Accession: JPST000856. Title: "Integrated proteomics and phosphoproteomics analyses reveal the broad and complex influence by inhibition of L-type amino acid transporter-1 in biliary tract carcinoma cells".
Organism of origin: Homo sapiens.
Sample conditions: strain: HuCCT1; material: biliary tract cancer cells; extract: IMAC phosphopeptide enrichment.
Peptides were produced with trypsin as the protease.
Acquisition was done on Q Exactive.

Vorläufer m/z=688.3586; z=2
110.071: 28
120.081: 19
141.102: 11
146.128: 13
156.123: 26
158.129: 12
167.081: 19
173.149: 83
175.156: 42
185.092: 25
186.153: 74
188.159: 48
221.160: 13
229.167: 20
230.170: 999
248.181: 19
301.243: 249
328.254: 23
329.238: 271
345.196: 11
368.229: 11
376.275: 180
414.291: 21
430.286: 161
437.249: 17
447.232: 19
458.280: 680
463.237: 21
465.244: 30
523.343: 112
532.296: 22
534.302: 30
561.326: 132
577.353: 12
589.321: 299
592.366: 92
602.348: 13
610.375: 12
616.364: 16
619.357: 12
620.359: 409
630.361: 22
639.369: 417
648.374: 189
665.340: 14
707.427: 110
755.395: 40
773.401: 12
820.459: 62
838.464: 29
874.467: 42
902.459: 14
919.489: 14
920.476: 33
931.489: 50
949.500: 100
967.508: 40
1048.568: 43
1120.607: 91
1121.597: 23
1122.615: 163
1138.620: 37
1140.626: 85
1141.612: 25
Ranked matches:
* (+229.16)-VEMPS(+79.97)FK(+229.16) 99%
Chemical formula: C54[13C]8H101N10[15N]2O18PS
Matched intensity: 64%
Bonds covered: 5 of 6
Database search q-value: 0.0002
Source protein: Protein AHNAK2 (AHNAK2, Q8IVF2)
Protein's organism: Homo sapiens
Neutral mass: 1374.703 Da
Marked peaks: 376.275: y(1), 523.343: y(2), 329.238: b(1), 458.280: b(2), 589.321: b(3), 592.366: y(3)-H3PO4, 820.459: y(5)-H3PO4, 949.500: y(6)-H3PO4, 755.395: b(5)-H3PO4, 902.459: b(6)-H3PO4, 301.243: a(1), 430.286: a(2), 561.326: a(3), 639.369: parent-H3PO4²⁺, 120.081: imm F, 230.170: whole tag